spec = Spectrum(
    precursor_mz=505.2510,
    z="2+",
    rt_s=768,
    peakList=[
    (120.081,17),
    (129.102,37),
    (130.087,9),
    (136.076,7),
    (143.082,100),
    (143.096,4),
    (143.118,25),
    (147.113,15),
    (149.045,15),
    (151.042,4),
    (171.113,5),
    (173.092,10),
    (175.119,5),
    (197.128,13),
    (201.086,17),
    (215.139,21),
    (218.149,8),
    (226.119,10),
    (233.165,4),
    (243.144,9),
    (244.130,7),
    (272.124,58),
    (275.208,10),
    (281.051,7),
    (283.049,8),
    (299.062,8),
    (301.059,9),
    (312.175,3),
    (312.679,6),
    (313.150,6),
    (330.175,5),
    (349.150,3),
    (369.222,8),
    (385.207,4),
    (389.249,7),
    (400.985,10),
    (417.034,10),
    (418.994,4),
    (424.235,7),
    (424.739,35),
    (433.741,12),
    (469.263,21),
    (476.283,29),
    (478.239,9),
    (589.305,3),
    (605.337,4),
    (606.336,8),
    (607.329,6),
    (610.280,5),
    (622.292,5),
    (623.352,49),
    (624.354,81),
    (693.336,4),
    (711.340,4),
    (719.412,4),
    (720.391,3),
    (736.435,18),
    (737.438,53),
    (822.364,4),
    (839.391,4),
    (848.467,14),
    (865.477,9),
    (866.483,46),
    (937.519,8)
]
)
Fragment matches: 129.102 (y1-H2O); 143.118 (a2); 147.113 (y1); 130.087 (y1-NH3); 218.149 (y2); 136.076 (imm(Y)); 171.113 (b2); 610.280 (y5); 822.364 (y7-NH3); 711.340 (y6); 839.391 (y7)
Sequence: GIQTYNDAK (prob. 90%)
Calculated mass: 1008.4876 Da
Mass error: -0.2 ppm
Bond coverage: 5 of 8
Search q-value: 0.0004
Stretches of unproven order: G1-I2, Y5-D7
Likely co-fragmented peptide: AAEIFSNKK, 2+, precursor 504.28. Ions: 143.082 (b2); 272.124 (b3); 275.208 (y2); 385.207 (b4); 389.249 (y3); 476.283 (y4); 623.352 (y5); 736.435 (y6); 865.477 (y7)

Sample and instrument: Sample origin: Arabidopsis thaliana. The digest was prepared with trypsin. MS instrument: Orbitrap Exploris 480 | fragmentation: HCD.